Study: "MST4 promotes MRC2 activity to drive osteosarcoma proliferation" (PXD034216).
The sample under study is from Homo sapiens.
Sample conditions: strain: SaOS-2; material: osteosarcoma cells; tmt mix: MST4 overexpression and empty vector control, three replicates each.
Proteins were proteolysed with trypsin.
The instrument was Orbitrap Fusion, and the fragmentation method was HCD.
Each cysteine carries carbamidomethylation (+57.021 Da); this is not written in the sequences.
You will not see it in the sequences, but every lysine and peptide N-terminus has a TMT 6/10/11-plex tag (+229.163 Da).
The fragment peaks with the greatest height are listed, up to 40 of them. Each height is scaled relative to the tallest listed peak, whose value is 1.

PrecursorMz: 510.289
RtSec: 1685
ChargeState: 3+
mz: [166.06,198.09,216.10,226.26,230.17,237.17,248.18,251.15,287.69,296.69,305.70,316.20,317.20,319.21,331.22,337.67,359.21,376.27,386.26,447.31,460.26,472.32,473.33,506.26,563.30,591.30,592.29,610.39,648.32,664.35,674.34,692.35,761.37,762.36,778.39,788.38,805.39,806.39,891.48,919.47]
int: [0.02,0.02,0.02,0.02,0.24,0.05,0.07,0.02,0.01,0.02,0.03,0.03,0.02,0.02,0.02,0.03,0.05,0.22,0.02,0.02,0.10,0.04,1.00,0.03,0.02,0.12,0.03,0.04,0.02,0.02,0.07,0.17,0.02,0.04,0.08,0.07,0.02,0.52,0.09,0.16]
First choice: ETMTNLHPK, high, 99%
Mods: only the fixed ones
Monoisotopic mass: 1527.8485 Da
Matched intensity: 87%
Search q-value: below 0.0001
Protein match: tRNA wybutosine-synthesizing protein 3 homolog (TYW3, Q6IPR3)
Location: 199-207
Taxon: Homo sapiens
Order not shown by the fragments: none
Peak assignments: 376.27 is y1+ | 473.33 is y2+ | 237.17 is y2++ | 610.39 is y3+ | 305.70 is y3++ | 359.21 is b1+ | 460.26 is b2+ | 591.30 is b3+ | 692.35 is b4+ | 806.39 is b5+ | 919.47 is b6+ | 674.34 is b4-H2O+ | 788.38 is b5-H2O+ | 331.22 is a1+ | 563.30 is a3+ | 664.35 is a4+ | 778.39 is a5+ | 891.48 is a6+ | 198.09 is internal-TN-H2O | 216.10 is internal-TN | 251.15 is internal-LH | 230.17 is cleaved tag